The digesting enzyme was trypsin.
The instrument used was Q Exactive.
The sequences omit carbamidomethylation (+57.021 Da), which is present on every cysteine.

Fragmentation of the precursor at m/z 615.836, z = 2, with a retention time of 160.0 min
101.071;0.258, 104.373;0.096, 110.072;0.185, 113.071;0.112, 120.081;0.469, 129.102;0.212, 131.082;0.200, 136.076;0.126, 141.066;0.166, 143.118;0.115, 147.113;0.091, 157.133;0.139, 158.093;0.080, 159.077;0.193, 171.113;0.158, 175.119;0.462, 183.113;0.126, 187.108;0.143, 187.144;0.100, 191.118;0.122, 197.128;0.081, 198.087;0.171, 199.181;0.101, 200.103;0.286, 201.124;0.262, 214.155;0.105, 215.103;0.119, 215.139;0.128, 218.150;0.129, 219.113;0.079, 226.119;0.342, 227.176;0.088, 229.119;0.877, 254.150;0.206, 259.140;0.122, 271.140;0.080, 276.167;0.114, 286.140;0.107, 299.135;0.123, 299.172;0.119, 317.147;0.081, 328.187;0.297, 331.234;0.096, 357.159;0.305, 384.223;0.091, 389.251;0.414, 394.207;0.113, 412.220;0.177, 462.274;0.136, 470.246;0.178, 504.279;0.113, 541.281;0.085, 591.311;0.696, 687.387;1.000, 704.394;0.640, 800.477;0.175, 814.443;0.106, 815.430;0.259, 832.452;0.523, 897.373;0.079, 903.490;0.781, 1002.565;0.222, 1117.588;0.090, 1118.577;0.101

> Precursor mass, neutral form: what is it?
1229.657 Da [(m/z − 1.00728) × 2].

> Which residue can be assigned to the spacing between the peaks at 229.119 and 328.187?
The observed gap, 99.068, agrees with the residue mass of valine (V), 99.068.

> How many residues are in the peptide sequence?
11 amino acid residues.

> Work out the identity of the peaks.
imm. Q 101.071, internal VA-CO 143.118, y1-NH3 158.093, internal VA 171.113, y1 175.119, internal DV-CO 187.108, internal IT-CO 187.144, internal IT-H2O 197.128, internal AQ 200.103, a2 201.124, internal DV 215.103, internal IT 215.139, b2 229.119, y2-NH3 259.140, y2 276.167, internal DVA 286.140, internal VAQ 299.172, b3 328.187, y3 389.251, y4 504.279, y5 591.311, y6 704.394, y7-H2O 814.443, y7-NH3 815.430, y7 832.452, y8 903.490, y9 1002.565, y10 1117.588

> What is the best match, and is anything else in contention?
LDVAQISDITR (0.99)
Probable second peptide in the scan: GTGTLIPQMLAK/2 at m/z 615.35, with y1 147.113, b2 159.077, y2 218.150, b4 317.147, y3 331.234, y4 462.274, y6 687.387, y7 800.477